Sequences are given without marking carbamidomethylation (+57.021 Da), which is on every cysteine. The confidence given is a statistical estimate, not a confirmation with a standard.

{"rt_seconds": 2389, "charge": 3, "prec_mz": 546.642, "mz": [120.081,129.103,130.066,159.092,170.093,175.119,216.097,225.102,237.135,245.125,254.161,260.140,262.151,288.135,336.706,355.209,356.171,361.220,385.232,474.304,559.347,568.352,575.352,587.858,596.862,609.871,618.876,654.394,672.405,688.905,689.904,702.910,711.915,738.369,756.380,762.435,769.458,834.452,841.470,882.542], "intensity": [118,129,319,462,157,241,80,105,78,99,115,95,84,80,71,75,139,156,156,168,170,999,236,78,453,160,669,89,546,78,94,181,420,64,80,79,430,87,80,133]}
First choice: GGTWTPRLPPTLVSR (99%)
Modifications: none; Backbone bonds with an ion: 12 of 14
Explained peaks:
imm. W 159.092
y1 175.119
b3 216.097
y2-17 245.125
int PR 254.161
int TW-28 260.140
y2 262.151
int TW 288.135
y6^2 336.706
int TPR 355.209
y3 361.220
y7^2 385.232
y4 474.304
y10-18^2 559.347
y10^2 568.352
y5 575.352
y11-18^2 609.871
y11^2 618.876
y6-18 654.394
y6 672.405
y12-18^2 702.910
y12^2 711.915
b7-18 738.369
b7 756.380
y13^2 762.435
y7 769.458
y8 882.542

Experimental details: Experimental condition: run type: standard. Precursor fragmentation: HCD. No biological sample was used; the peptides were synthesised.